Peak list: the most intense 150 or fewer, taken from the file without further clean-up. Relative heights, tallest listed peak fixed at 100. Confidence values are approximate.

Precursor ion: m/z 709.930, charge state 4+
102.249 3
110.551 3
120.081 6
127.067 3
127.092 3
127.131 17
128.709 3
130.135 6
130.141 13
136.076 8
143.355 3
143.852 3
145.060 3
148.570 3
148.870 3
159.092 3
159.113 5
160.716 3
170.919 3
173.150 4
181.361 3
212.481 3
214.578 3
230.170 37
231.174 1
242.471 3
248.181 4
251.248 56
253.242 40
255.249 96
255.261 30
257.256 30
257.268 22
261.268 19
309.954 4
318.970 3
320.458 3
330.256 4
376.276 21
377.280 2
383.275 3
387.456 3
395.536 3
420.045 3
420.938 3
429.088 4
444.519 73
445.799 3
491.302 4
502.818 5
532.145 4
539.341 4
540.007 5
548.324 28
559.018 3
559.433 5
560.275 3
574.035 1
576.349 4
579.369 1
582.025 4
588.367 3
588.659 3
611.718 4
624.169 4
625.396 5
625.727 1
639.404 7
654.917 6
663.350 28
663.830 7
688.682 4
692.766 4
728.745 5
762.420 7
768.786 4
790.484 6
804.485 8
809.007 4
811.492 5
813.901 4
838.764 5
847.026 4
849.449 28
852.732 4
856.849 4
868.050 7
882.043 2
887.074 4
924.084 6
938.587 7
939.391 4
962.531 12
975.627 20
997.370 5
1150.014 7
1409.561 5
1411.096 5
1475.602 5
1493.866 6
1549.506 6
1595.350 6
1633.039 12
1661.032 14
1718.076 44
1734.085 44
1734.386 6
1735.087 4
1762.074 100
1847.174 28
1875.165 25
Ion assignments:
376.276,y1
491.302,y2
548.324,y3
663.350,y4
762.420,y5
849.449,y6
962.531,y7
502.818,b5++
1661.032,b9
1762.074,b10
1875.165,b11
559.433,a1
1633.039,a9
1734.085,a10
1847.174,a11
120.081,immonium F
230.170,tag ion
127.131,reporter
130.135,reporter
130.141,reporter
231.174,tag ion M+1
377.280,y1 M+1
1735.087,a10 M+1
Top candidate: [+229.1629]-K[+229.1629]VGNFTK[+229.1629]PTTIISVDGDK[+229.1629]
Confidence in the match: 99%
Elemental formula: C117[13C]16H222N26[15N]4O36; Monoisotopic mass: 2835.6881 Da; Explained intensity: 38%; Bonds covered: 10 of 17; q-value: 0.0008; Protein: Cellular retinoic acid-binding protein 1 (A0A3Q2CK43); Observed mass: 2835.691 Da

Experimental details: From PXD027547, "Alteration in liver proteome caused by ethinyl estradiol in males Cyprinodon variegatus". Taxon: Cyprinodon variegatus. The sample: run type: fraction series; material: liver; sex: male; TMT mix: 5 ethinyl estradiol 100 ng/L pools and 5 solvent control (DMSO) pools; time: 7 days exposure. The peptides result from digestion with trypsin. What were the spectra measured on? LTQ Orbitrap Elite.